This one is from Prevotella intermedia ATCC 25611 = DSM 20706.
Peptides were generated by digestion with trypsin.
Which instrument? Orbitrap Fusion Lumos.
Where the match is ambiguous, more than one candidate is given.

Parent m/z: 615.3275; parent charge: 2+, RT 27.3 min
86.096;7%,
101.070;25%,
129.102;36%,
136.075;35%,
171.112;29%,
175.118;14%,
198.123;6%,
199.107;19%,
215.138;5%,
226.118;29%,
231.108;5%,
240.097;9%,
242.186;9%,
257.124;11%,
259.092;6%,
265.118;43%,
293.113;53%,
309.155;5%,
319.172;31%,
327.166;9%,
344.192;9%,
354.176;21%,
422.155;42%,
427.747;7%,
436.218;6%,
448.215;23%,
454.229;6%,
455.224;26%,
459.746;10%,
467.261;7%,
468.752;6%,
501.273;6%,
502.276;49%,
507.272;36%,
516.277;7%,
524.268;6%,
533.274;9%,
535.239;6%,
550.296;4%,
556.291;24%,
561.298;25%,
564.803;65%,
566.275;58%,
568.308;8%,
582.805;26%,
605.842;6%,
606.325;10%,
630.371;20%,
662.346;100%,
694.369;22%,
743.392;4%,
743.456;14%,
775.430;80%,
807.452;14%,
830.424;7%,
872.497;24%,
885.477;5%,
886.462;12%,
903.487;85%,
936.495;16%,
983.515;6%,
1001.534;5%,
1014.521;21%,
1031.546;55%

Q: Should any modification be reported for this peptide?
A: No, nothing to report.

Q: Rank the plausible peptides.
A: TPQQITLEGSR, probability 0.99

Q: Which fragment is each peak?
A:
86.096 → imm L/I
101.070 → imm Q
171.112 → a2
175.118 → y1
198.123 → internal PQ-CO
199.107 → b2
215.138 → internal IT
226.118 → internal PQ
257.124 → internal QQ
309.155 → b3-H2O
319.172 → y3
327.166 → b3
354.176 → internal PQQ
448.215 → y4
455.224 → b4
467.261 → internal PQQI
507.272 → y9-H2O++
516.277 → y9++
550.296 → b5-H2O
556.291 → y10-NH3++
561.298 → y5
564.803 → y10++
568.308 → b5
606.325 → prec-H2O++
662.346 → y6
775.430 → y7
885.477 → y8-H2O
886.462 → y8-NH3
903.487 → y8
1014.521 → y9-NH3
1031.546 → y9
Probably co-isolated: YEELKPM(ox)FR/2 at m/z 614.80, with b2 293.113, b3 422.155, b4 535.239, y4 566.275, y5 694.369, y6 807.452, y7 936.495